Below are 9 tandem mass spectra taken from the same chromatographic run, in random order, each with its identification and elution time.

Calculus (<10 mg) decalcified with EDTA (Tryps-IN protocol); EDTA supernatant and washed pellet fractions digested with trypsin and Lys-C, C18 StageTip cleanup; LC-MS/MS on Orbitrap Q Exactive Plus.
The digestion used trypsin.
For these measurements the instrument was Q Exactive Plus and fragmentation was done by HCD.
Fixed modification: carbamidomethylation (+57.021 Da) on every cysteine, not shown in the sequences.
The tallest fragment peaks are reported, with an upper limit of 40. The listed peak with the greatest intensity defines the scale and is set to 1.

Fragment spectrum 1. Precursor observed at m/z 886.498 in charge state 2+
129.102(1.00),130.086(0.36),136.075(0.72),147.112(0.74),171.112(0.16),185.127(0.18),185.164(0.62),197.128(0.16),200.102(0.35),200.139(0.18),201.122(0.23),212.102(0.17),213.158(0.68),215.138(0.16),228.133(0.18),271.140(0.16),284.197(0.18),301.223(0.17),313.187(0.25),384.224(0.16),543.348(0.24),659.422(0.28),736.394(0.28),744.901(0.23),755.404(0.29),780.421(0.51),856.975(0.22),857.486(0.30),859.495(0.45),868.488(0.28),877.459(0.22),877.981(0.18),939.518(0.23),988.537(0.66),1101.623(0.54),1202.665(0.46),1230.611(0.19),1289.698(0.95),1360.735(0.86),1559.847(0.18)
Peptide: VLAQASTLEAEVRGSLK (very high, 99%)
Marked peaks: y(1)-H2O+ at 129.102, y(12)+ at 1289.698, y(13)+ at 1360.735, y(1)+ at 147.112, b(2)+ at 213.158, y(9)+ at 988.537, a(2)+ at 185.164, y(10)+ at 1101.623, y(15)++ at 780.421, y(11)+ at 1202.665, y(8)+ at 859.495, y(1)-NH3+ at 130.086, int(AQ) at 200.102, y(14)-NH3++ at 736.394, y(6)+ at 659.422, int(LAQ) at 313.187, int(SL) at 201.122, y(14)++ at 744.901, int(LA) at 185.127, prec-NH3++ at 877.981, b(3)+ at 284.197, int(AQA) at 271.140, int(TL) at 215.138, int(LAQA) at 384.224, int(TL-H2O) at 197.128
RT: 92.2 min

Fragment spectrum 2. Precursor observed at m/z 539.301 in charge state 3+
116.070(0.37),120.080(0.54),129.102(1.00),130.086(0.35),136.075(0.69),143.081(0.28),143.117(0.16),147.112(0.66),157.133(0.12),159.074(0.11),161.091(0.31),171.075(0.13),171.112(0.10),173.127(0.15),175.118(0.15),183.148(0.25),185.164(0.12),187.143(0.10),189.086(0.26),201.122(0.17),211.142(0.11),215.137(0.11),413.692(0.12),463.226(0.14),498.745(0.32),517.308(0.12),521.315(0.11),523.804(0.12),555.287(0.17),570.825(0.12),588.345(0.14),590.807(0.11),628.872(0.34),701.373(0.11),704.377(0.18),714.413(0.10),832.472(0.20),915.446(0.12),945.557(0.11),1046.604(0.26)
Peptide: STGNPITIKTEDLVK (very high, 99%)
Marked peaks: y(1)-H2O+ at 129.102, y(1)+ at 147.112, y(1)-NH3+ at 130.086, y(11)++ at 628.872, a(2)+ at 161.091, b(2)+ at 189.086, y(9)+ at 1046.604, y(7)+ at 832.472, y(6)+ at 704.377, b(2)-H2O+ at 171.075, y(9)++ at 523.804, y(8)+ at 945.557
RT: 73.3 min

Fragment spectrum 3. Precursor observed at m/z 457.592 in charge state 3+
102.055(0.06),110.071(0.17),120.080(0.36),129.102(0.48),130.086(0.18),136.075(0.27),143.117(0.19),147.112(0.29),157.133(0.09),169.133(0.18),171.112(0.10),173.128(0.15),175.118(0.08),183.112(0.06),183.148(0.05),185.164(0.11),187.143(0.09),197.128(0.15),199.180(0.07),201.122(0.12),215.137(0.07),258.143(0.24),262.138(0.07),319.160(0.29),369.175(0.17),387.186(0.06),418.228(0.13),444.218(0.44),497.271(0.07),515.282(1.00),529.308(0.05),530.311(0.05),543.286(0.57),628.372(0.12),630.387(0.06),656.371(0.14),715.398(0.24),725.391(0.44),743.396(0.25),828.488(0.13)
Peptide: RTGEVLSIPVGDK (very high, 99%)
Marked peaks: y(5)+ at 515.282, b(5)+ at 543.286, y(1)-H2O+ at 129.102, b(4)+ at 444.218, b(7)-H2O+ at 725.391, y(3)+ at 319.160, y(1)+ at 147.112, b(7)+ at 743.396, y(5)++ at 258.143, y(7)+ at 715.398, int(PV-CO) at 169.133, y(1)-NH3+ at 130.086, int(PVGD) at 369.175, int(LS-CO) at 173.128, int(PV) at 197.128, b(6)+ at 656.371, y(4)+ at 418.228, y(8)+ at 828.488, a(6)+ at 628.372, int(LS) at 201.122, y(5)-H2O+ at 497.271, y(2)+ at 262.138, imm(E) at 102.055, int(TGEV) at 387.186, int(LS-H2O) at 183.112
RT: 64.9 min

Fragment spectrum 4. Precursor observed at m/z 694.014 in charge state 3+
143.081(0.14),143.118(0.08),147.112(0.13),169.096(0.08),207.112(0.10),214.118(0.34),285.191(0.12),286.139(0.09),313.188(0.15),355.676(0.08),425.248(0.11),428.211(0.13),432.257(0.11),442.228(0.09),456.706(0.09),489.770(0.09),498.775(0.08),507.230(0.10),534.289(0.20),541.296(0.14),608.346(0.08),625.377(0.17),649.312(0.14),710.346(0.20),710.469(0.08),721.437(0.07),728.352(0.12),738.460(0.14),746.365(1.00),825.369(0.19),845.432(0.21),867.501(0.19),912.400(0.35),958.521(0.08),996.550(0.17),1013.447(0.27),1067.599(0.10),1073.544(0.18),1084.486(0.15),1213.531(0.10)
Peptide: QIRVQIEEATSDYDREK (very high, 99%)
Marked peaks: y(7)+ at 912.400, y(8)+ at 1013.447, y(5)+ at 710.346, b(9)++ at 534.289, b(7)+ at 867.501, y(6)+ at 825.369, b(5)+ at 625.377, b(8)+ at 996.550, b(5)++ at 313.188, y(9)+ at 1084.486, b(6)+ at 738.460, y(1)+ at 147.112, y(3)+ at 432.257, b(7)-H2O++ at 425.248, y(8)++ at 507.230, y(10)+ at 1213.531, b(8)-H2O++ at 489.770, y(7)++ at 456.706, b(5)-NH3+ at 608.346, b(8)++ at 498.775, a(6)+ at 710.469, y(5)++ at 355.676, b(6)-NH3+ at 721.437
RT: 58.0 min

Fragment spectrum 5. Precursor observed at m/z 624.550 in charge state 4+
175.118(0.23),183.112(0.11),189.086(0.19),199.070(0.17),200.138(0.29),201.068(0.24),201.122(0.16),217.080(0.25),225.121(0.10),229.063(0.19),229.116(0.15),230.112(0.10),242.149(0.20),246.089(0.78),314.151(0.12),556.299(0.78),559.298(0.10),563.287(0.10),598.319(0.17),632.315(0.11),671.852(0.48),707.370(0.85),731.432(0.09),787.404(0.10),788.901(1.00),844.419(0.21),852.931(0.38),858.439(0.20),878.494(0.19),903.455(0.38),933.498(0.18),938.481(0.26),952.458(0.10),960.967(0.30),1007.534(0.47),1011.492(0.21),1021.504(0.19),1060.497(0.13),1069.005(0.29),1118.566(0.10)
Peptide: MNIDTDTQYAFTRPVADHMLR (very high, 99%)
Marked peaks: y(13)++ at 788.901, y(12)++ at 707.370, b(2)+ at 246.089, y(4)+ at 556.299, y(11)++ at 671.852, y(14)++ at 852.931, y(15)++ at 903.455, y(16)++ at 960.967, y(18)++ at 1069.005, y(8)+ at 938.481, int(DT) at 217.080, y(1)+ at 175.118, y(14)-NH3++ at 844.419, y(17)++ at 1011.492, b(2)-NH3+ at 229.063, int(DT-CO) at 189.086, int(DT-H2O) at 199.070, y(10)++ at 598.319, int(ID-CO) at 201.122, int(ID) at 229.116, y(18)-NH3++ at 1060.497, y(16)-NH3++ at 952.458, int(TQ) at 230.112
RT: 92.4 min

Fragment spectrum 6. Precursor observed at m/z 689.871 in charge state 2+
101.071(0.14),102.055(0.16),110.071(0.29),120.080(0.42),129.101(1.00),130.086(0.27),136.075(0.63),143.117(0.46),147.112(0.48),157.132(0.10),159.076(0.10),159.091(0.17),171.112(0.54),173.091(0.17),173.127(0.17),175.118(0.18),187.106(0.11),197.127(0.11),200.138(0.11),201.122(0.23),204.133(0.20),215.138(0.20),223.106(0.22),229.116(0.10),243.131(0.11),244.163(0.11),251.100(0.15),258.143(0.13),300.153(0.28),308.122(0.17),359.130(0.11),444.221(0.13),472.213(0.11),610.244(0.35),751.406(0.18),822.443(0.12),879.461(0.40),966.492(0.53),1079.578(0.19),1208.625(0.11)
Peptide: AVELSGASNVLYR (very high, 99%)
Marked peaks: imm(Y) at 136.075, b(2)+ at 171.112, y(9)+ at 966.492, a(2)+ at 143.117, y(8)+ at 879.461, b(3)+ at 300.153, y(10)+ at 1079.578, y(6)+ at 751.406, y(1)+ at 175.118, imm(E) at 102.055, int(LSG) at 258.143, y(7)+ at 822.443, y(11)+ at 1208.625
RT: 77.1 min

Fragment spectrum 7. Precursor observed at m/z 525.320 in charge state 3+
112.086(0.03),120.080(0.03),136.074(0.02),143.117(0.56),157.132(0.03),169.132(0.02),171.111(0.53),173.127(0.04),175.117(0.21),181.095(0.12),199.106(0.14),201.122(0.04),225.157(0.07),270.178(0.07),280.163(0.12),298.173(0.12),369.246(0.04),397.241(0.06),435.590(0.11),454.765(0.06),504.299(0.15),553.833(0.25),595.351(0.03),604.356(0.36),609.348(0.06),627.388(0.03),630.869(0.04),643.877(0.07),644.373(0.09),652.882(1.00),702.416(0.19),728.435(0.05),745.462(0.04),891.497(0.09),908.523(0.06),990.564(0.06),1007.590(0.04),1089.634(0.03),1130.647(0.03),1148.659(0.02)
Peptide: GIVPTVVYTSLLRR (very high, 99%)
Marked peaks: y(11)++ at 652.882, a(2)+ at 143.117, b(2)+ at 171.111, y(10)++ at 604.356, y(9)++ at 553.833, y(1)+ at 175.117, y(12)++ at 702.416, y(8)++ at 504.299, int(PT) at 199.106, int(PT-H2O) at 181.095, int(VPT) at 298.173, int(VPT-H2O) at 280.163, y(11)+++ at 435.590, y(7)-NH3+ at 891.497, y(11)-NH3++ at 644.373, y(11)-H2O++ at 643.877, b(3)+ at 270.178, y(7)++ at 454.765, int(VPTV) at 397.241, y(8)-NH3+ at 990.564, y(7)+ at 908.523, y(6)-NH3+ at 728.435, y(6)+ at 745.462, int(TV) at 201.122, int(TV-CO) at 173.127, y(8)+ at 1007.590, y(10)-H2O++ at 595.351, y(5)-NH3+ at 627.388, y(9)-NH3+ at 1089.634, imm(R-NH3) at 112.086, imm(Y) at 136.074
RT: 104.8 min

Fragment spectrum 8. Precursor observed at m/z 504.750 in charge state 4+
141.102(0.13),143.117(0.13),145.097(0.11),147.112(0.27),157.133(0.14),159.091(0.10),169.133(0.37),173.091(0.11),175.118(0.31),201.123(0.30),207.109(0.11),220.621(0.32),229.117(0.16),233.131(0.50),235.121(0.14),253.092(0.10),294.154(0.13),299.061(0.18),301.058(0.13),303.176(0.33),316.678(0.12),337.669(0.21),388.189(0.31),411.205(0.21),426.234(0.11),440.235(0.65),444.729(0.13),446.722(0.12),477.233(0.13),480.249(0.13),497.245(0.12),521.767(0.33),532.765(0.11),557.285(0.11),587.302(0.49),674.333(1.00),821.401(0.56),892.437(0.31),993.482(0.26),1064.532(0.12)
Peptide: M(+15.99)LQTPHDLATAFSFHQR (very high, 99%)
Marked peaks: y(5)+ at 674.333, y(3)+ at 440.235, y(6)+ at 821.401, a(2)+ at 233.131, y(4)+ at 587.302, y(2)+ at 303.176, y(3)++ at 220.621, y(1)+ at 175.118, y(7)+ at 892.437, int(DL-CO) at 201.123, y(8)+ at 993.482, y(6)++ at 411.205, y(5)++ at 337.669, int(DL) at 229.117, y(4)++ at 294.154, y(12)+++ at 477.233, y(8)++ at 497.245, y(7)++ at 446.722, y(9)+ at 1064.532, int(AT) at 173.091, y(9)++ at 532.765, int(AT-CO) at 145.097, b(4)-CH4SO+ at 426.234, int(HD) at 253.092
RT: 88.4 min

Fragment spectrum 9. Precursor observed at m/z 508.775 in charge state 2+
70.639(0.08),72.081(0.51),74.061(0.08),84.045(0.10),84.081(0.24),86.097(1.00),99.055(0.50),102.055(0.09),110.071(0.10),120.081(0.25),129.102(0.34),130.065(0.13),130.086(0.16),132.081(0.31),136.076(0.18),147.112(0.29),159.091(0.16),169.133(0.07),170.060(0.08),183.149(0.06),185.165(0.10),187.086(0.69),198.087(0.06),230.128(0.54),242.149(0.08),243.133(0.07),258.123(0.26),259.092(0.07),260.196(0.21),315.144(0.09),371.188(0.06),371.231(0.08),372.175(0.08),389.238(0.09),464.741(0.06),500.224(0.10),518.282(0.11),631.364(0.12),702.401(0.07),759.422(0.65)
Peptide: AWGAIEELK (very high, 99%)
Marked peaks: imm(L/I) at 86.097, y(7)+ at 759.422, a(2)+ at 230.128, y(1)-H2O+ at 129.102, y(1)+ at 147.112, b(2)+ at 258.123, imm(K-NH3) at 84.081, y(2)+ at 260.196, y(1)-NH3+ at 130.086, imm(W) at 159.091, y(5)+ at 631.364, y(4)+ at 518.282, imm(E-H2O) at 84.045, imm(E) at 102.055, y(3)+ at 389.238, b(3)+ at 315.144, int(IEE) at 372.175, y(3)-H2O+ at 371.231, int(GAI) at 242.149, int(IE) at 243.133, int(EE) at 259.092, y(6)+ at 702.401, y(8)-NH3++ at 464.741, int(GAIE) at 371.188
RT: 77.0 min